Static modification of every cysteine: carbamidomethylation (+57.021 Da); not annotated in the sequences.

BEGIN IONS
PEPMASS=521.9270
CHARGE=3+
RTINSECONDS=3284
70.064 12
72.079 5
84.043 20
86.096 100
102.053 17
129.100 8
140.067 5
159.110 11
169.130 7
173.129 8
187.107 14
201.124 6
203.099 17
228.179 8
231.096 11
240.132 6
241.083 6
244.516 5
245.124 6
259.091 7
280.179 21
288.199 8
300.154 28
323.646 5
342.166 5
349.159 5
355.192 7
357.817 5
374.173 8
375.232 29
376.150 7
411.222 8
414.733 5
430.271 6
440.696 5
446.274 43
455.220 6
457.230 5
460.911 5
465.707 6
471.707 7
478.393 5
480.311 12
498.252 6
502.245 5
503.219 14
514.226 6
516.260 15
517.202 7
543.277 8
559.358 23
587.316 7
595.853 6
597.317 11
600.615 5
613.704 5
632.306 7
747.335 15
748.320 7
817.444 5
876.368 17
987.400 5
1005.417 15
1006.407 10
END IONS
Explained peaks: imm L/I = 86.096, y4 = 446.274, y3 = 375.232, y5 = 559.358, y5²⁺ = 280.179, imm E-H2O = 84.043, imm E = 102.053, b7 = 876.368, b6 = 747.335, precursor-NH3³⁺ = 516.260, b8 = 1005.417, b8²⁺ = 503.219, int EE-CO = 231.096, y2 = 288.199, b6²⁺ = 374.173, int SI-CO = 173.129, b5 = 632.306, int EE = 259.091, int EE-H2O = 241.083, b2-NH3 = 240.132, int SI = 201.124, b8-H2O = 987.400, y7 = 817.444
Likeliest peptide: KQDM(ox)LDEEIASIR (0.99)
Mods: oxidation on M4
Monoisotopic mass: 1562.7610 Da
Mass error: -1.2 ppm
Share of listed intensity explained: 57%
Bond coverage: 7 of 12
Protein match: Prefoldin subunit alpha (pfdA, I3R0W2)
Precursor neutral mass: 1562.759 Da
Order not shown by the fragments: K1-L5, I12-R13

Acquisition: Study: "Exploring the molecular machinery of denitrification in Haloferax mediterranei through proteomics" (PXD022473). The sample is from Haloferax mediterranei ATCC 33500. Peptides were produced with trypsin as the protease. Tandem mass spectra were obtained by CID.